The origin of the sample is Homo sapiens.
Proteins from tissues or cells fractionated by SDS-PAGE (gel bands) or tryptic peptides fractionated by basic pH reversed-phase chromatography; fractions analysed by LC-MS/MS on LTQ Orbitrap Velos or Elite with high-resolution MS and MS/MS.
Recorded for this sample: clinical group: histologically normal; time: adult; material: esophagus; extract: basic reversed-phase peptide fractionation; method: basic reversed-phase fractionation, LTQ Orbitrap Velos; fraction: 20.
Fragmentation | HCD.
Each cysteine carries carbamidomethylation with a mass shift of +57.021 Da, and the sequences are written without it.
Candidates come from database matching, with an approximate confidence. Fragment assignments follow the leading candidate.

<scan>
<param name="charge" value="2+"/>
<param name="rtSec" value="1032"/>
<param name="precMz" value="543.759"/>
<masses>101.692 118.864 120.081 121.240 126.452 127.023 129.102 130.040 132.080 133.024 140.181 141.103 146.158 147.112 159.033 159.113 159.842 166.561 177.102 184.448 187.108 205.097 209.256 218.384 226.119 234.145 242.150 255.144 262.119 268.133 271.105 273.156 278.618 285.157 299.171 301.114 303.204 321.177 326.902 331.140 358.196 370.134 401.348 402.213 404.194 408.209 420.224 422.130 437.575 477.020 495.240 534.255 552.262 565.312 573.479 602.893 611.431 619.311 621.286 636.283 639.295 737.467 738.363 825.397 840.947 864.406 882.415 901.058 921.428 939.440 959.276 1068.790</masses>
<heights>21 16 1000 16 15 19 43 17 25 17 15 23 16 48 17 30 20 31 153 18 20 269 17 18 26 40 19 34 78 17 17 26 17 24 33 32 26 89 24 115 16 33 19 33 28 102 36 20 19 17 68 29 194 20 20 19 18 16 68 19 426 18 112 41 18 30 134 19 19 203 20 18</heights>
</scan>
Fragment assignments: [(147.112, "y1 +K"), (234.145, "y2 +S"), (321.177, "y3 +S"), (408.209, "y4 +S"), (495.240, "y5 +S"), (552.262, "y6 +G"), (639.295, "y7 +S"), (738.363, "y8 +V"), (825.397, "y9 +S"), (882.415, "y10 +G"), (939.440, "y11 +G"), (205.097, "b2 +FG"), (262.119, "b3 +G"), (129.102, "y1-H2O"), (534.255, "y6-H2O"), (621.286, "y7-H2O"), (404.194, "y9-H2O^2+"), (864.406, "y10-H2O"), (921.428, "y11-H2O"), (331.140, "b4-H2O"), (177.102, "a2"), (159.113, "int SV-CO"), (187.108, "int SV"), (120.081, "immonium F")]
Interpretation: FGGSVSGSSSSK [very strong]
Modifications: none; Molecular formula: C44H71N13O19; Cleavages seen: 11 of 11; From protein: Keratin, type II cytoskeletal 4 (KRT4, P19013); Position in protein: 498-509